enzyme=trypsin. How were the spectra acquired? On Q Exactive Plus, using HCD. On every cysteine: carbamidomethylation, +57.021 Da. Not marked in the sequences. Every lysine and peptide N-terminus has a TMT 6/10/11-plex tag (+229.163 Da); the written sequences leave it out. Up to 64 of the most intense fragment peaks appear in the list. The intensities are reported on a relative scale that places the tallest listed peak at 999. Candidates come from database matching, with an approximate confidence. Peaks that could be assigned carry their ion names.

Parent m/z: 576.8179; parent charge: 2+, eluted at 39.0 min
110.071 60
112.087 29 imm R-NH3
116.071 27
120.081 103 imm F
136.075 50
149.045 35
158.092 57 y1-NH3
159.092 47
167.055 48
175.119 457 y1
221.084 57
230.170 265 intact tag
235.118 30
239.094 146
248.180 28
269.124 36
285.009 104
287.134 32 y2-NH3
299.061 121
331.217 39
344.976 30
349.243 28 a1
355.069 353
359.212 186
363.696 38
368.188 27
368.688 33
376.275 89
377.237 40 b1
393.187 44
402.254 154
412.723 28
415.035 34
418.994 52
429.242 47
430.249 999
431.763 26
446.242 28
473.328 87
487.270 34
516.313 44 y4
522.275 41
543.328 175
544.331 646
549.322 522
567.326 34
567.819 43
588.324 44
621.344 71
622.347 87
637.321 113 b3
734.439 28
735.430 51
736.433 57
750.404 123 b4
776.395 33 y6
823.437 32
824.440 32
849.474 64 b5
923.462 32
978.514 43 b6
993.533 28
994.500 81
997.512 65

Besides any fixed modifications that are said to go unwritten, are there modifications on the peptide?
The answer is no.

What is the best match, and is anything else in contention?
FMEIVER, 0.95